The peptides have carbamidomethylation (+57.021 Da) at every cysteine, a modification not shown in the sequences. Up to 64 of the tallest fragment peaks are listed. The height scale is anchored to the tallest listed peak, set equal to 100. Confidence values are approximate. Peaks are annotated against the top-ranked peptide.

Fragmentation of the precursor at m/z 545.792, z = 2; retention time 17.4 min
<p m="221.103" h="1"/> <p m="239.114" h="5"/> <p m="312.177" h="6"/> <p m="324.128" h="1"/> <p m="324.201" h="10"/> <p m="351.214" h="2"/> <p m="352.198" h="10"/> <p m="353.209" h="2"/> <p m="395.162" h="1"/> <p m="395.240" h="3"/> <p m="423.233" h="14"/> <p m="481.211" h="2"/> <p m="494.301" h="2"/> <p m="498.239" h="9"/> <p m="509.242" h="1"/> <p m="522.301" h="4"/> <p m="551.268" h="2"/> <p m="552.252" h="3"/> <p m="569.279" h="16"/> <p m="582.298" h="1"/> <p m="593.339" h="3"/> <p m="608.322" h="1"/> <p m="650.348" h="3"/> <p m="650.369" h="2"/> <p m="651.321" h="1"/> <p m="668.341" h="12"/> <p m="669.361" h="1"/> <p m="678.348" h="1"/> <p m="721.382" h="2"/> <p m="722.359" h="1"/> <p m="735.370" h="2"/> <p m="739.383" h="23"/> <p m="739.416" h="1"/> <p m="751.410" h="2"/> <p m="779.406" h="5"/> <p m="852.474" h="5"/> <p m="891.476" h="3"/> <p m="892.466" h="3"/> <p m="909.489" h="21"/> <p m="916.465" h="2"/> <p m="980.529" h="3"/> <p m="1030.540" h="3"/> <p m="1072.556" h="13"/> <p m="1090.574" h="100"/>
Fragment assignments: no assignments
Top hit: unidentified

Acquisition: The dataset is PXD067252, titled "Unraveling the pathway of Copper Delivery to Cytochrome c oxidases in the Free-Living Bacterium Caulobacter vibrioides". Organism(s): Caulobacter vibrioides NA1000. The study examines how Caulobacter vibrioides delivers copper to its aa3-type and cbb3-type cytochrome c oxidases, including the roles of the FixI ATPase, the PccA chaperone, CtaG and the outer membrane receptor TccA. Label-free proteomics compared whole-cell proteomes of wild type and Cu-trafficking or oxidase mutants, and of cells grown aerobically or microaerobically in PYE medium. Experimental condition: strain: NA1000; material: whole cells. The digest was prepared with trypsin. Mass spectrometer used: timsTOF Pro.